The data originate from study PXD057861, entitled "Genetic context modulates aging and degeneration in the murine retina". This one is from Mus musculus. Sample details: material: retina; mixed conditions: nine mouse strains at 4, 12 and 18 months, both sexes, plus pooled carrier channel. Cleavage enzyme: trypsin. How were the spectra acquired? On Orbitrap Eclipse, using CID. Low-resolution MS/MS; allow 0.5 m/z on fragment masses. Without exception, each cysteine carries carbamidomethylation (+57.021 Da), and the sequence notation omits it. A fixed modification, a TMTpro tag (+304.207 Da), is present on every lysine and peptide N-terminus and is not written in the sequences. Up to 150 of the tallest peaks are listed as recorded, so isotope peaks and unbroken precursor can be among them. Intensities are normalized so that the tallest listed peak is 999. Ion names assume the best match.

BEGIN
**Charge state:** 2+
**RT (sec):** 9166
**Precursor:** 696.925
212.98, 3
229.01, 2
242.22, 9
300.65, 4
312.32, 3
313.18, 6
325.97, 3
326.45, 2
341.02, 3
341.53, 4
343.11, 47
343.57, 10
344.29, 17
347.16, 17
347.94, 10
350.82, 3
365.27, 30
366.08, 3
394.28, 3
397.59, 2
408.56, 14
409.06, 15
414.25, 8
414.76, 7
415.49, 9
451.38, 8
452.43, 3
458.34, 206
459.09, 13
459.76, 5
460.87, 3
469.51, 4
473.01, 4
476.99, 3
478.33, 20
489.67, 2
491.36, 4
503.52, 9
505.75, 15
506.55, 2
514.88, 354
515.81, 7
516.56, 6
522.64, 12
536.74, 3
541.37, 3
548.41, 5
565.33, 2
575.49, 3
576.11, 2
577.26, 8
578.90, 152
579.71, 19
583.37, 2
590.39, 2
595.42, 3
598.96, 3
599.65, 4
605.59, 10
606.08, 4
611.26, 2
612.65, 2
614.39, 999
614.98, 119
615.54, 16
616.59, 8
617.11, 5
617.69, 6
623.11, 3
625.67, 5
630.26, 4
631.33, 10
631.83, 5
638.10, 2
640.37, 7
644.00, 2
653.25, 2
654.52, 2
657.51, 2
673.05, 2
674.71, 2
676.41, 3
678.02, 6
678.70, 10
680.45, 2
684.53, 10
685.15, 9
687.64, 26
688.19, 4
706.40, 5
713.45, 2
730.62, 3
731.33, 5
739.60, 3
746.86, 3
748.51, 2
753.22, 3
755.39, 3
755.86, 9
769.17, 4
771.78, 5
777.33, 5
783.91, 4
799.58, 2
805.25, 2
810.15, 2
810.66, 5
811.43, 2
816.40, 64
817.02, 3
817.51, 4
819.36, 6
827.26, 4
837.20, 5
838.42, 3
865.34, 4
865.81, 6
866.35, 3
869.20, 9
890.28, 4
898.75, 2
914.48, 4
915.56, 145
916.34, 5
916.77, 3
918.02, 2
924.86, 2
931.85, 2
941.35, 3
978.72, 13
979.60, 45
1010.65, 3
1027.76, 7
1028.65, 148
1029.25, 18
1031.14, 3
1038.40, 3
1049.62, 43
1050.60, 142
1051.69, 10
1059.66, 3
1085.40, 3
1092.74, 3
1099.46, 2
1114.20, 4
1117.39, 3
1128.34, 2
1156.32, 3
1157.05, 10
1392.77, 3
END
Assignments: 365.27: y3, 366.08: y3 isotope, 478.33: y4, 687.64: b4, 816.40: b5, 915.56: b6, 1028.65: b7
Interpretation: VVLAEVIQAF (prob. 0.90)
Formula: C60[13C]7H110N12[15N]2O17
Share of listed intensity explained: 13%
Bond coverage: 4 of 9
Protein match: Protein C10 (Grcc10, O35127)
Protein positions: 18-27
Specificity: one end was not made by the enzyme